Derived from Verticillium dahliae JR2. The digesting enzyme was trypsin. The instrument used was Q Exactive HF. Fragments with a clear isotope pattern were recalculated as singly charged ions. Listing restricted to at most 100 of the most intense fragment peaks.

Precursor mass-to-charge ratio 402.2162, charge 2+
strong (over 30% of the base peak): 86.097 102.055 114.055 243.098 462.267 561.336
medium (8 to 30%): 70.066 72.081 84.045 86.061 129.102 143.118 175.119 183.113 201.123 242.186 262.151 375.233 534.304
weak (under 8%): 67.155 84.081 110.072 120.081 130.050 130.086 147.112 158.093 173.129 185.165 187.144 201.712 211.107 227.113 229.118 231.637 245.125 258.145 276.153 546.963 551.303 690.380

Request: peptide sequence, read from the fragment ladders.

Charge 2+ and m/z 402.2162 put the neutral mass of the precursor at 802.418 Da.

With water plus a proton (19.018) as the starting point, the y ladder from the C-terminus reads:
y1 175.119: +156.101 = R
y2 262.151: +87.032 = S
y3 375.233: +113.082 = L/I
y4 462.267: +87.034 = S
y5 561.336: +99.069 = V
y6 690.380: +129.044 = E
From the last y ion to the intact peptide (MH+): 113.05 = A with the terminal +42.01

Beginning at a proton (1.007), read the b ions from the N-terminus:
b1 114.055: +113.048 = A with the terminal +42.01
b2 243.098: +129.043 = E

(ac)-AEVSLSR is the matched peptide, and its calculated mass is 802.418 Da. The steps do not tell L from I, so the letters chosen there are not shown by the ladders.

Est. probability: 99%
Peak identities:
72.081,V immonium
84.045,E-18 immonium
86.061,a(1)
86.097,L/I immonium
102.055,E immonium
114.055,b(1)
158.093,y(1)-17
173.129,SL-28 internal
175.119,y(1)
183.113,SL-18 internal
201.123,SL internal
211.107,EV-18 internal
229.118,EV internal
231.637,y(4)^2
243.098,b(2)
245.125,y(2)-17
262.151,y(2)
375.233,y(3)
462.267,y(4)
561.336,y(5)
690.380,y(6)